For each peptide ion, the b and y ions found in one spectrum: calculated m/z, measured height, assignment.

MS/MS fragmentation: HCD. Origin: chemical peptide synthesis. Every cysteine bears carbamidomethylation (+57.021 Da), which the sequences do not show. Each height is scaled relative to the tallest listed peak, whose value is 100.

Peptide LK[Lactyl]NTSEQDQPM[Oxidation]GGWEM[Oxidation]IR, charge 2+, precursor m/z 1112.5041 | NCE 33
175.119|31 <y1>
288.203|10 <y2>
314.207|72 <b2>
428.250|38 <b3>
435.238|14 <y3>
529.298|17 <b4>
564.281|22 <y4>
750.360|7 <y5>
807.382|10 <y6>
864.403|40 <y7>
988.458|14 <b8>
1108.491|100 <y9>
1236.550|26 <y10>
1351.577|22 <y11>
1479.635|8 <y12>

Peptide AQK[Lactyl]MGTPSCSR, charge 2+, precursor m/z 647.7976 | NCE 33
175.119|37 <y1>
200.103|27 <b2>
262.151|9 <y2>
400.219|100 <b3>
437.210|4 <b8^2>
764.336|25 <y7>

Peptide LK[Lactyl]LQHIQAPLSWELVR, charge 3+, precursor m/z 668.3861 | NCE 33
175.119|34 <y1>
274.187|7 <y2>
314.207|39 <b2>
346.708|20 <b5^2>
387.271|12 <y3>
403.250|8 <b6^2>
427.292|6 <b3>
467.279|16 <b7^2>
500.285|12 <y8^2>
502.798|17 <b8^2>
516.314|23 <y4>
551.324|8 <b9^2>
692.409|39 <b5>
702.393|34 <y5>
724.904|9 <y12^2>
789.425|100 <y6>
805.493|17 <b6>
845.475|7 <y14^2>
902.509|29 <y7>
933.552|14 <b7>
945.533|90 <y15^2>
999.562|99 <y8>
1004.589|29 <b8>
1070.599|40 <y9>
1198.658|42 <y10>
1311.742|21 <y11>
1448.801|7 <y12>

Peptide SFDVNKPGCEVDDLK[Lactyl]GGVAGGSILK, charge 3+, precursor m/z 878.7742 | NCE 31
147.113|39 <y1>
187.144|19 <y3^2>
235.108|71 <b2>
260.197|11 <y2>
350.135|64 <b3>
373.281|3 <y3>
401.245|11 <y9^2>
449.203|35 <b4>
460.313|6 <y4>
517.334|5 <y5>
529.814|5 <y11^2>
563.246|1 <b5>
567.748|5 <b10^2>
574.356|33 <y6>
645.393|36 <y7>
691.341|2 <b6>
701.383|27 <y14^2>
744.461|28 <y8>
750.917|4 <y15^2>
788.394|7 <b7>
801.483|11 <y9>
815.438|12 <y16^2>
858.504|100 <y10>
888.909|43 <b15^2>
945.931|9 <b17^2>
1030.983|14 <b19^2>
1058.620|49 <y11>
1171.704|15 <y12>
1286.731|5 <y13>
1348.584|3 <b12>
1401.758|5 <y14>
1576.695|6 <b14>